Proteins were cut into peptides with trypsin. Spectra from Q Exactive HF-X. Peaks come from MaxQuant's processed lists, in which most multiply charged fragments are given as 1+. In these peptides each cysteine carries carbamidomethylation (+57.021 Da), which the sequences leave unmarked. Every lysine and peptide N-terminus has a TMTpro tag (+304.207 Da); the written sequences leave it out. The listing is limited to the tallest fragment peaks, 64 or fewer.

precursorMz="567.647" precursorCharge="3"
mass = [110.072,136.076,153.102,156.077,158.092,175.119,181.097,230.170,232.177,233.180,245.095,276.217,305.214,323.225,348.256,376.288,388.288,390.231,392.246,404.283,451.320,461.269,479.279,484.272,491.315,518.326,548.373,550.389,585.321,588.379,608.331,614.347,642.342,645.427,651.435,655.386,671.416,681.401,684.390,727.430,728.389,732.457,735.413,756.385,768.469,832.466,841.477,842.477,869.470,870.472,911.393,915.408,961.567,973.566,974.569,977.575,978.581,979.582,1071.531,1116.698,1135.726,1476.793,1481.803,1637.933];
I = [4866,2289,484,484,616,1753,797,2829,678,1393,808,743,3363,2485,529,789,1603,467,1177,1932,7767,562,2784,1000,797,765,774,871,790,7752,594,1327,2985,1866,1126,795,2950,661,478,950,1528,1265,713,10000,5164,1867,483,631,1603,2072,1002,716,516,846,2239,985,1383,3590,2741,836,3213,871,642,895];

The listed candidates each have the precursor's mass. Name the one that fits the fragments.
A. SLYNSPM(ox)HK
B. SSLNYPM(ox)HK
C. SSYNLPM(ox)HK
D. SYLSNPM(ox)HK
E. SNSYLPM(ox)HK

C. How many b and y ions does each candidate match? 6 for A, 7 for B, 9 for C, 6 for D and 7 for E.

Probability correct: 0.99
Ions assigned:
451.320 → y1
588.379 → y2
735.413 → y3
832.466 → y4
392.246 → b1
479.279 → b2
642.342 → b3
756.385 → b4
869.470 → b5
671.416 → y3-CH4SO
768.469 → y4-CH4SO
461.269 → b2-H2O
614.347 → a3
728.389 → a4
841.477 → a5
245.095 → internal-PM(ox)
110.072 → imm H
136.076 → imm Y
305.214 → whole tag